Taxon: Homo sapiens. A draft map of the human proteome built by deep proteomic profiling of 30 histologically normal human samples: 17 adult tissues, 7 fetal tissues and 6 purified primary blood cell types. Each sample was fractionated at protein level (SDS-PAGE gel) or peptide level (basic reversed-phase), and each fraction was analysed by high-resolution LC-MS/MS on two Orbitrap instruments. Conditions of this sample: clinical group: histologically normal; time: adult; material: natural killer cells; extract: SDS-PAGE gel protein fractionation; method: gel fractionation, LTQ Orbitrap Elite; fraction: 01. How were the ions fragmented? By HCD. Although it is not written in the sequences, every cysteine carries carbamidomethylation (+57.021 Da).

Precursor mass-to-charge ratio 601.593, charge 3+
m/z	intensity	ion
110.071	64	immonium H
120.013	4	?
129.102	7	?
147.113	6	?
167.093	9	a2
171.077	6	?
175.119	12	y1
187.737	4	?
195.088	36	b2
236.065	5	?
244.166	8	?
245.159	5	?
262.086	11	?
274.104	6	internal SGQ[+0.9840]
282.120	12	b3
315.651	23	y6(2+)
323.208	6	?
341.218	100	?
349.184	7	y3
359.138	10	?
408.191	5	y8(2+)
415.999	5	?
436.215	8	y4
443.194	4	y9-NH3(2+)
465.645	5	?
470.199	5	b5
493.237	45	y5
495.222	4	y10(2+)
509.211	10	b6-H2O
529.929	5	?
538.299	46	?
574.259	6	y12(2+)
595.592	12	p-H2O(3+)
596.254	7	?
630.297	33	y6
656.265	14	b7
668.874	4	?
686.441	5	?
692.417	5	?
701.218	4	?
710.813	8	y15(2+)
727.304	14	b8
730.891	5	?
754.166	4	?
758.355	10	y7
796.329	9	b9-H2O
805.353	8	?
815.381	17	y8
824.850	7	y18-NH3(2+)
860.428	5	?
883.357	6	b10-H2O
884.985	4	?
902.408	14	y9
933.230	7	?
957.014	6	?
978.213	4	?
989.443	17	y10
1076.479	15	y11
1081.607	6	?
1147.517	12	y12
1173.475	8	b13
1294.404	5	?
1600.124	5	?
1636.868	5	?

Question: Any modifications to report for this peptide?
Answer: The answer is yes: deamidation on Q7.

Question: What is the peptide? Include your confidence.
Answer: HGSTSGQ[+0.9840]ASSSGQHGSSSR (prob. 99%)